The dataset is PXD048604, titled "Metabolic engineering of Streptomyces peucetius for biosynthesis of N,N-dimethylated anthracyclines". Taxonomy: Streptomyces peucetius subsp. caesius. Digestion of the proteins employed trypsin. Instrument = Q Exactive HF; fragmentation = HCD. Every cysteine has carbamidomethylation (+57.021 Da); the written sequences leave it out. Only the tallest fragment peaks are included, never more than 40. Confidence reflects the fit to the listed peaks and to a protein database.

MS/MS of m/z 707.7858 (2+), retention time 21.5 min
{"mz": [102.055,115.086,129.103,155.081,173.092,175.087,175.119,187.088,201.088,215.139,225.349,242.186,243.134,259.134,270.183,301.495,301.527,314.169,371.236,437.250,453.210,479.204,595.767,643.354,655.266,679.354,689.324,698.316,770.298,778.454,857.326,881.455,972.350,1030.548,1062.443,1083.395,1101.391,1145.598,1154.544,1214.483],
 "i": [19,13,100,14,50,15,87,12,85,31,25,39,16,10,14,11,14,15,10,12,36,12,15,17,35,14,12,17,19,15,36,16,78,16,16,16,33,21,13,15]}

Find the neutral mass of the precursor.
In daltons, 1413.557, from (m/z − 1.00728) × 2.

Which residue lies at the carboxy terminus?
Residue: arginine (R).

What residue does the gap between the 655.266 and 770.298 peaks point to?
The match is aspartate (D): gap 115.032, residue mass 115.027.

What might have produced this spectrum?
AEIEN(deam)SDSDYDR
ID confidence: 99%

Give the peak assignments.
E immonium 102.055 | a2+ 173.092 | y1+ 175.119 | b2+ 201.088 | EI-CO internal 215.139 | EI internal 243.134 | b3+ 314.169 | y3+ 453.210 | y5+ 655.266 | y6+ 770.298 | y7+ 857.326 | y8+ 972.350 | y9-H2O+ 1083.395 | y9+ 1101.391 | y10+ 1214.483